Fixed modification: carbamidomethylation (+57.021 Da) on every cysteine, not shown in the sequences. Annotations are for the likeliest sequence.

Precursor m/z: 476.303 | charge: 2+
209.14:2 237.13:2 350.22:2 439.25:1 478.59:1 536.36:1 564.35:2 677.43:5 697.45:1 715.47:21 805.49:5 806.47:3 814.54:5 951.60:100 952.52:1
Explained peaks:
* 715.47 = y5
* 814.54 = y6
* 237.13 = b2
* 350.22 = b3
* 564.35 = b4
* 677.43 = b5
* 805.49 = b6
* 209.14 = a2
* 536.36 = a4
* 951.60 = precursor
Candidates:
- HVLK[+86.0368]IQK | 90%
Mods: hydroxyisobutyrylation on K4
Molecular formula: C44H78N12O11
Calculated monoisotopic mass: 950.5913 Da
Matched intensity: 95%
Bond coverage: 6 of 6
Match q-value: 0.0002
Source protein: Nuclear cap-binding protein subunit 1 (Ncbp1, Q3UYV9)
Residues: 651-657
Observed mass: 950.591 Da
Order not fixed by the main ion series: none

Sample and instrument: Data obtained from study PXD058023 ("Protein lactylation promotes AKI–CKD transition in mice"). The specimen is from Mus musculus. Sample details: material: kidney. Digestion protease: trypsin. Instrument = timsTOF Pro. The software merged each recognised isotope cluster into one peak at charge 1.